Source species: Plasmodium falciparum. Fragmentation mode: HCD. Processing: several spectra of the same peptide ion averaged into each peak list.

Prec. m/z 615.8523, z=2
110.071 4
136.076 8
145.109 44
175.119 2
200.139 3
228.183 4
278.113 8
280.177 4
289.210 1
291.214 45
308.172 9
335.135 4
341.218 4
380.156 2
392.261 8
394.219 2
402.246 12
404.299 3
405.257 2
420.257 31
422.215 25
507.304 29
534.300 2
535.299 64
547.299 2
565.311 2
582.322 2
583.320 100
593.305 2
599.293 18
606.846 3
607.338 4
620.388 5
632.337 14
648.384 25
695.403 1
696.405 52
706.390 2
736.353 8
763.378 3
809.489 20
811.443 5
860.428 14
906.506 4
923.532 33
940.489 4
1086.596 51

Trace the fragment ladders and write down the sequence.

The precursor at m/z 615.8523 with charge 2+ has a neutral mass of 1229.690 Da.

y-ion series, C-terminus onward, starting at 19.018 (water plus a proton):
y1 291.214: +272.196 = K(+144.10)
y2 420.257: +129.043 = E
y3 583.320: +163.063 = Y
y4 696.405: +113.085 = L/I
y5 809.489: +113.084 = L/I
y6 923.532: +114.043 = N
MH+ minus the last y ion: 307.17 = Y with the terminal +144.10

b ions, from the N-terminus, starting at a proton (1.007):
b1 308.172: +307.165 = Y with the terminal +144.10
b2 422.215: +114.043 = N
b3 535.299: +113.084 = L/I
b4 648.384: +113.085 = L/I
b5 811.443: +163.059 = Y
b6 940.489: +129.046 = E
From the last b ion up to MH+ less water: 272.20 = K(+144.10)

Record: peptide [iTRAQ4plex]-YNLLYEK[iTRAQ4plex], matched; mass 1229.690 Da, calculated. The ladders do not distinguish L from I.

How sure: high
Interpreted peaks: 291.21 -> y1, 420.26 -> y2, 583.32 -> y3, 696.41 -> y4, 809.49 -> y5, 923.53 -> y6, 308.17 -> b1, 422.22 -> b2, 535.30 -> b3, 648.38 -> b4, 811.44 -> b5, 940.49 -> b6, 402.25 -> y2-H2O, 565.31 -> y3-H2O, 906.51 -> y6-NH3, 280.18 -> a1, 394.22 -> a2, 507.30 -> a3, 620.39 -> a4, 606.85 -> parent-H2O^2, 607.34 -> parent-NH3^2, 341.22 -> internal-NLL, 136.08 -> imm. Y, 145.11 -> whole tag